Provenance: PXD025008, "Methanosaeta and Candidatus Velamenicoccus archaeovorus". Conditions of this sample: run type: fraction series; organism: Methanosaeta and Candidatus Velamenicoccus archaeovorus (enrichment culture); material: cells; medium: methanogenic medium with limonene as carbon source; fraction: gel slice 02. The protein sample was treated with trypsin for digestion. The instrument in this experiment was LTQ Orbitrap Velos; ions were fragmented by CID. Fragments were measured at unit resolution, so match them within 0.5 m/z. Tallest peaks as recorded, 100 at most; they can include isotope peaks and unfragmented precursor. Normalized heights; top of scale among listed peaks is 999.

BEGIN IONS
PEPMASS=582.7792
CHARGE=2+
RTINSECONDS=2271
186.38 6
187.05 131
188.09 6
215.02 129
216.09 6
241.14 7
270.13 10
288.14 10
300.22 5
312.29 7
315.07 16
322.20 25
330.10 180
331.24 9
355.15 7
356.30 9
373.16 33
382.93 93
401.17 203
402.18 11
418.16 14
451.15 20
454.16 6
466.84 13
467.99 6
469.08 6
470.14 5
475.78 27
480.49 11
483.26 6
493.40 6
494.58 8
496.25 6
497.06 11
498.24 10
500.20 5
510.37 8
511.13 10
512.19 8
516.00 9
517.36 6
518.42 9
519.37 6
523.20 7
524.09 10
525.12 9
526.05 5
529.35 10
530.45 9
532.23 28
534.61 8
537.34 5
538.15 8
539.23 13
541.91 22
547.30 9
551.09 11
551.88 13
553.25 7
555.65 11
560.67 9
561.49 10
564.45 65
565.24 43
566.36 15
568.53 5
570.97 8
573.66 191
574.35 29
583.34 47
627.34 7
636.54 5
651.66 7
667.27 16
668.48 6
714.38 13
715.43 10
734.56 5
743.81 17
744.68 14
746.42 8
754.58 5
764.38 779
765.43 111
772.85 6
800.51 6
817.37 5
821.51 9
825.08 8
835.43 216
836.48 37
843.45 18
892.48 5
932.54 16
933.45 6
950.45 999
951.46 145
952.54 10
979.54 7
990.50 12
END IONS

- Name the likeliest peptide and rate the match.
  TLDAPTDEFR [0.99]

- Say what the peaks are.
  - a2, 187.05
- b2, 215.02
- y2, 322.20
- b3, 330.10
- a4, 373.16
- y6 2+, 382.93
- b4, 401.17
- b4 iso1, 402.18
- y3, 451.15
- y8 2+, 475.78
- y9 2+, 532.23
- p-H2O 2+, 573.66
- y6, 764.38
- y6 iso1, 765.43
- y7, 835.43
- y7 iso1, 836.48
- y8, 950.45
- y8 iso1, 951.46

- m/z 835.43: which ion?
  m/z 835.43 is y7: the last 7 residues (APTDEFR), charge 1+.

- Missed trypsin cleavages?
  There are none.

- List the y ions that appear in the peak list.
  y2, y3, y6, y7, y8 and y9.

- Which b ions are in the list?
  b2, b3 and b4.